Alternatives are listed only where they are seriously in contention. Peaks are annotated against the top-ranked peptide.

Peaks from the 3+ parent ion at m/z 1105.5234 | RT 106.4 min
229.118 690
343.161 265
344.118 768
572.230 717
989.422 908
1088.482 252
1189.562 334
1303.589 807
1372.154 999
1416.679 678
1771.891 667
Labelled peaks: 989.422 y8; 1088.482 y9; 1189.562 y10; 1303.589 y11; 1416.679 y12; 1771.891 y15; 1372.154 y24++; 229.118 b2; 343.161 b3; 572.230 b5; 344.118 internal-NND
Leading candidate: DLNNDPSEETLESVIELLNTVGEQFEHDK (confidence 90%)
Mods: none | Precursor mass error: +0.3 ppm | Cleavages seen: 9 of 28 | Species: Saccharomyces cerevisiae | Residues whose order the peaks leave open: D1-L2, N4-D5, P6-V14, I15-L17, G22-K29

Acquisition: The origin of the sample is Saccharomyces cerevisiae. Conditions of this sample: strain: BY4741; material: cells; genotype: ARD1-protein A tagged; treatment: bait Ard1p (NatA); extract: IgG affinity purification of translating ribosomes (sel-TRAP). enzyme=trypsin. Instrument: Q Exactive, HCD.